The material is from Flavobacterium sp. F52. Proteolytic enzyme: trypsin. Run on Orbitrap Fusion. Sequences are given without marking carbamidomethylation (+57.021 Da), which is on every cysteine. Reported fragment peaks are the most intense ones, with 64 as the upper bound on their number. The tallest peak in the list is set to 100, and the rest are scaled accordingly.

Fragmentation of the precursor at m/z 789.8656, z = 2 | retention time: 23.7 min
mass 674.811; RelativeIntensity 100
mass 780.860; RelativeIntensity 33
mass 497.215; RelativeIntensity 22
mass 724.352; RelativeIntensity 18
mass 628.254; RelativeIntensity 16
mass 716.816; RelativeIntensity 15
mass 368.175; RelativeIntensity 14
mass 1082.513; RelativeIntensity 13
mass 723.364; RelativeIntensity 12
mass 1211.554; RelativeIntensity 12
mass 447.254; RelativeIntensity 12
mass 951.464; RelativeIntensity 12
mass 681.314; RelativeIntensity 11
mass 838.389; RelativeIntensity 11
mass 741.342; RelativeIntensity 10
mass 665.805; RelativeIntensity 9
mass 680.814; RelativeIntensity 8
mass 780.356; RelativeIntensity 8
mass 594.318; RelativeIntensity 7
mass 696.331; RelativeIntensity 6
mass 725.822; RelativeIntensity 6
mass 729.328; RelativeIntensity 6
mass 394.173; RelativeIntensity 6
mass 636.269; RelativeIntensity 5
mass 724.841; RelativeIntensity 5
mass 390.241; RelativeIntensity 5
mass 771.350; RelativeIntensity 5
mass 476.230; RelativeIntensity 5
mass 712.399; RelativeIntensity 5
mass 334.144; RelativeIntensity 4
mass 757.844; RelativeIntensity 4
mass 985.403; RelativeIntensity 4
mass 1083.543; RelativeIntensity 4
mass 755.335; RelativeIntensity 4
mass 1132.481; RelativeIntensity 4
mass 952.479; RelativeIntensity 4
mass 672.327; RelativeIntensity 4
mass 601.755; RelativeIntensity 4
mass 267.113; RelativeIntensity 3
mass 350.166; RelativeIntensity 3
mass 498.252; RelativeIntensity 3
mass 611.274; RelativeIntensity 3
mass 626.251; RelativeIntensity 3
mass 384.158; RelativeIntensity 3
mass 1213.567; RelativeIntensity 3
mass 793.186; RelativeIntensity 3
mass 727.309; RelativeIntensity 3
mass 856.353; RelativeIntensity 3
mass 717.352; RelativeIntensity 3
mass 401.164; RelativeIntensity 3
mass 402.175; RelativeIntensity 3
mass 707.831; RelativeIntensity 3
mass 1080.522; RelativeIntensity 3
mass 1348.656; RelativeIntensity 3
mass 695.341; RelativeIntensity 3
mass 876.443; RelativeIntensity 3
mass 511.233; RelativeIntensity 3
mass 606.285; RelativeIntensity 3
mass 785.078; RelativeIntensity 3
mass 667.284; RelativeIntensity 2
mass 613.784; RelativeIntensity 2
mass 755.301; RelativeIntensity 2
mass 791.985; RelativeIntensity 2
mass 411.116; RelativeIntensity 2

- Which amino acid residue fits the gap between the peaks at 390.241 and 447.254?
  Gap: 57.013 | Match: glycine (G) | Residue mass: 57.021

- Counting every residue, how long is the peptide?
  Length: 13 residues.

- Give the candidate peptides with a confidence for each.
  MVHEMIDEFGKDK
Probability correct: 0.99

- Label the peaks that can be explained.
  350.166: b3-H2O
368.175: b3
390.241: y3
447.254: y4
497.215: b4
511.233: internal HEMI
594.318: y5
606.285: y10(2+)
628.254: b5
665.805: y11-H2O(2+)
674.811: y11(2+)
716.816: b12(2+)
723.364: y6
724.352: y12(2+)
741.342: b6
780.860: p-H2O(2+)
838.389: y7
856.353: b7
951.464: y8
985.403: b8
1082.513: y9
1132.481: b9
1211.554: y10